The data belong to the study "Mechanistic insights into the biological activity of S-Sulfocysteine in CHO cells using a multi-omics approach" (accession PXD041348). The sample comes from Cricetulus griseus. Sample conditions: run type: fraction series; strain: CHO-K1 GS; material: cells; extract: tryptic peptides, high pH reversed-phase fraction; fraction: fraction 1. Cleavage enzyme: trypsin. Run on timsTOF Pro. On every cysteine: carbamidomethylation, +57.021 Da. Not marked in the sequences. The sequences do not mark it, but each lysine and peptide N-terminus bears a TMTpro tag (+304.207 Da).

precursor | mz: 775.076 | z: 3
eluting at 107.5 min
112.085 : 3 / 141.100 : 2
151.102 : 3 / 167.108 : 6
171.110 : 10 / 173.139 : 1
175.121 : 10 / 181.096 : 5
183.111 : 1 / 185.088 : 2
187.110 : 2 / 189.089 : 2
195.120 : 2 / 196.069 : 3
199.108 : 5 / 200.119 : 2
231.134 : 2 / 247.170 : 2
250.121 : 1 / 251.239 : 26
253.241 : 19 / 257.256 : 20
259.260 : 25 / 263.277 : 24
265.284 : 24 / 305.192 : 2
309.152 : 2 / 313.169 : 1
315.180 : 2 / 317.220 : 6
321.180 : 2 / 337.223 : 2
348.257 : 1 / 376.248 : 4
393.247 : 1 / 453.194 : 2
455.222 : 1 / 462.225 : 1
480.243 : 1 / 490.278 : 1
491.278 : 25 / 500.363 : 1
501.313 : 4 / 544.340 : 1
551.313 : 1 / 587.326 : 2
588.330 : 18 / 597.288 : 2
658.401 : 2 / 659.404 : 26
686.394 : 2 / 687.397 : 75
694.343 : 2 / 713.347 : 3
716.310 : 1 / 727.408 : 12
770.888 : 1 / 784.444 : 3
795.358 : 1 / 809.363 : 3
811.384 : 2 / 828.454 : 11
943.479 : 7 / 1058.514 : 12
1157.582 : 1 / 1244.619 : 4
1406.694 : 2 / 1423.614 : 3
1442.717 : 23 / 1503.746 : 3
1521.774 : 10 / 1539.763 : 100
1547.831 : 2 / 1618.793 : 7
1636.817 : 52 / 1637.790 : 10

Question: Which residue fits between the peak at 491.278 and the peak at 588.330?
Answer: The distance between the peaks is 97.052, which fits the residue mass of proline (P), 97.053.

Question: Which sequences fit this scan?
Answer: ADPVPPPTSVDDTPEVLNR, 99%

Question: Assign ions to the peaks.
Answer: 1539.763 is y(14); 687.397 is b(4); 1636.817 is y(15); 659.404 is a(4); 491.278 is b(2); 1442.717 is y(13); 588.330 is b(3); 1058.514 is y(9); 727.408 is y(6); 828.454 is y(7); 175.121 is y(1); 1521.774 is y(14)-H2O; 943.479 is y(8); 1618.793 is y(15)-H2O; 181.096 is int. PT-H2O; 199.108 is int. PT; 1244.619 is y(11); 376.248 is b(1); 501.313 is y(4); 784.444 is b(5); 713.347 is y(13)-NH3++; 597.288 is int. PPTSVD; 348.257 is a(1); 1157.582 is y(10); 480.243 is int. PPPTS

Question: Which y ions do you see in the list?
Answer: y1, y4, y6, y7, y8, y9, y10, y11, y13, y14 and y15.